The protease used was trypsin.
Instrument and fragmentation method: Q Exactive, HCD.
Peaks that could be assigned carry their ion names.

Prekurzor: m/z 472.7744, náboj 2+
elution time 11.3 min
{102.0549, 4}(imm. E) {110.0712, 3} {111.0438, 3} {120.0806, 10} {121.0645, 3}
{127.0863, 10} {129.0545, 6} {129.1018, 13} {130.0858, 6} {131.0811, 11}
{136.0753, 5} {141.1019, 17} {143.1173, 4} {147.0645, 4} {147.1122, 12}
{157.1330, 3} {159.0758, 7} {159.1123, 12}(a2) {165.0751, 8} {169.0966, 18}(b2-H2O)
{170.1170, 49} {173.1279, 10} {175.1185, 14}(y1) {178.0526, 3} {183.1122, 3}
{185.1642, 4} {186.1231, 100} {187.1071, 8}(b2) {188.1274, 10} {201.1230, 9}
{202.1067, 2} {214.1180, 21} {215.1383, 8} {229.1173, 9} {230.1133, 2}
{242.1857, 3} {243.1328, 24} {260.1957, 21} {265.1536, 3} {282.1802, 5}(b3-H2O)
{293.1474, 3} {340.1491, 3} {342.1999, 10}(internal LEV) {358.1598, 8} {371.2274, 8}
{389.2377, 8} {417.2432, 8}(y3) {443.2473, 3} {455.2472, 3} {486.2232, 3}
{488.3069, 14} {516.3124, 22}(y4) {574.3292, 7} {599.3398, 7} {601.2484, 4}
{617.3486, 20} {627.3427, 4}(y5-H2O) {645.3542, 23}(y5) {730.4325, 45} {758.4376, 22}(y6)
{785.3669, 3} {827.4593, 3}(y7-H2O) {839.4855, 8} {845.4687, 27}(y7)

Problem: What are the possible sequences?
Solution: VSLEVIER (high, 99%)

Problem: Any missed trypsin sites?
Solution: No missed sites.

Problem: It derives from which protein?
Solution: formate--tetrahydrofolate ligase (fthS, Q54G53, Dictyostelium discoideum), residues 54 to 61.

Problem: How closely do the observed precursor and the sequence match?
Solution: The calculated m/z is 472.7742, so the error is +0.4 ppm.

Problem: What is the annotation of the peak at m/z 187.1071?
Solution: Identity of m/z 187.1071: b2 - the first 2 residues (VS), charge 1+.